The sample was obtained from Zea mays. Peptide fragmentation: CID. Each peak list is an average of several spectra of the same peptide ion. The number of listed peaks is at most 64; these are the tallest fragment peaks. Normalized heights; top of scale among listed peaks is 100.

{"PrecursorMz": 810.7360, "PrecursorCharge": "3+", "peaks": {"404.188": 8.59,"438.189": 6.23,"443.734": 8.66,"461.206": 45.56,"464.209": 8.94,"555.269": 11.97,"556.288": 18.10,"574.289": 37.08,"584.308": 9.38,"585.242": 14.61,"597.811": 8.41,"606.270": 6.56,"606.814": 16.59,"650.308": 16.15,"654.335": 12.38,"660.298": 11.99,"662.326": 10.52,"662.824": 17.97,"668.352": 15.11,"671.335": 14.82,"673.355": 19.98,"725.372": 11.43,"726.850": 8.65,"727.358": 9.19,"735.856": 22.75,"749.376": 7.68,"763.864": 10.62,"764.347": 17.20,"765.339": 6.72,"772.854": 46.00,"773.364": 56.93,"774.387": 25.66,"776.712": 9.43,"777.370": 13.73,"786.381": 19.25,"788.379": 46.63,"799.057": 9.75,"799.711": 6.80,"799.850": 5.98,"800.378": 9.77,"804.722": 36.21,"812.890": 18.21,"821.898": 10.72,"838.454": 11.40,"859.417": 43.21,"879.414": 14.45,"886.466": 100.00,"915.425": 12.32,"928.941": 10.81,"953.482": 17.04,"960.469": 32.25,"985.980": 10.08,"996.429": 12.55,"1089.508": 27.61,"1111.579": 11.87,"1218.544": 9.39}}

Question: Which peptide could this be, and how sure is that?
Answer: RPLFGSDLPQTEETADVLGTFH
Posterior probability: 0.99

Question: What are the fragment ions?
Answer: {"y3": 404.188, "y4": 461.206, "y5": 574.289, "y6": 673.355, "y7": 788.379, "y8": 859.417, "y9": 960.469, "y10": 1089.508, "y11": 1218.544, "y12^2": 660.298, "y14^2": 772.854, "b8": 886.466, "b8^2": 443.734, "b10": 1111.579, "b10^2": 556.288, "b11^2": 606.814, "b12^2": 671.335, "b13^2": 735.856, "b14^2": 786.381, "b15^2": 821.898, "b16^2": 879.414, "b17^2": 928.941, "y14-NH3^2": 764.347, "b11-H2O^2": 597.811, "b12-H2O^2": 662.326, "b12-NH3^2": 662.824, "b13-H2O^2": 726.850, "b14-H2O^2": 777.370, "b15-H2O^2": 812.890, "prec-H2O^3": 804.722, "int PQTEE": 585.242, "b13-H2O^2 iso1": 727.358, "y14^2 iso1": 773.364}

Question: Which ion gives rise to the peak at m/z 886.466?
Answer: At m/z 886.466 the ion is b8, which denotes the first 8 residues (RPLFGSDL), charge 1+.

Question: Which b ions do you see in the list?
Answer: b8, b10, b11, b12, b13, b14, b15, b16 and b17.

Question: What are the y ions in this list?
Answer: y3, y4, y5, y6, y7, y8, y9, y10, y11, y12 and y14.

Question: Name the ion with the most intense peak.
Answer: The identity of the m/z 886.466 peak is b8: the first 8 residues (RPLFGSDL), charge 1+.